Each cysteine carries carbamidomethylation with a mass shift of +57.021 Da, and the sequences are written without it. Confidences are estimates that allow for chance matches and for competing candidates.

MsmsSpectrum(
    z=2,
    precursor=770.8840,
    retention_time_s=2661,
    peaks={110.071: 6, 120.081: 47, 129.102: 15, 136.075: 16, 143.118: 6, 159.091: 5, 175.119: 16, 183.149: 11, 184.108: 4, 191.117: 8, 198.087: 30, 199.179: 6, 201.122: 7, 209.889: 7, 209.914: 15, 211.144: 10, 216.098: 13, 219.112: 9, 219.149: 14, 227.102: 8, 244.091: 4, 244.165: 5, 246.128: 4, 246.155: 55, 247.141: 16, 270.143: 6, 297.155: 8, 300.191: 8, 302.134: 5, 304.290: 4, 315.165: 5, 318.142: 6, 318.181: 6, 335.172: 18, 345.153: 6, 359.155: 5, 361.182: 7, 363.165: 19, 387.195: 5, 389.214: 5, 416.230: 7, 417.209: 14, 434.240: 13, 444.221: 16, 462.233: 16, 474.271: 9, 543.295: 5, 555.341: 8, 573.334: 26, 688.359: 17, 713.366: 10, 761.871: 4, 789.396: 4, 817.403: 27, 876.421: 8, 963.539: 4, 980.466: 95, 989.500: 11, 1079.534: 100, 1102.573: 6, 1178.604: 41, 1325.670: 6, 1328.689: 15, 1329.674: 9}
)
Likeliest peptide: GSAFVVYEDVLDAR
Conf.: 99%
Theoretical neutral mass: 1539.7569 Da; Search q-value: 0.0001; From protein: Putative pre-mRNA branch site protein p14 (TGGT1_305010, A0A125YXZ7); Species: Toxoplasma gondii; Order not shown by the fragments: G1-A3
Labelled peaks: imm. F 120.081; imm. Y 136.075; y(1)+ 175.119; internal AF-CO 191.117; b(3)-H2O+ 198.087; b(3)+ 216.098; internal AF 219.112; y(2)+ 246.155; internal AFV 318.181; a(4)+ 335.172; b(4)-H2O+ 345.153; y(3)+ 361.182; b(4)+ 363.165; a(5)+ 434.240; b(5)-H2O+ 444.221; b(5)+ 462.233; y(4)+ 474.271; b(6)-H2O+ 543.295; y(5)+ 573.334; y(6)+ 688.359; parent-H2O++ 761.871; y(7)+ 817.403; y(8)+ 980.466; y(9)+ 1079.534; y(10)+ 1178.604; y(11)+ 1325.670

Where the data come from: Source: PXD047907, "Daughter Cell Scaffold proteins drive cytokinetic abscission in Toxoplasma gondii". Material from Toxoplasma gondii GT1 was analysed. The study characterises Daughter Cell Scaffold proteins (DCS1, DCS2, PP2A-B2/DCS3) needed for cytokinetic abscission in Toxoplasma gondii tachyzoites. HA-tagged auxin-degradable strains and the parental Tir1 strain were used in anti-HA co-immunoprecipitations, with input and bound fractions analysed by mass spectrometry to find interacting partners. Sample conditions: material: tachyzoites. The peptides result from digestion with trypsin. Instrument | Q Exactive.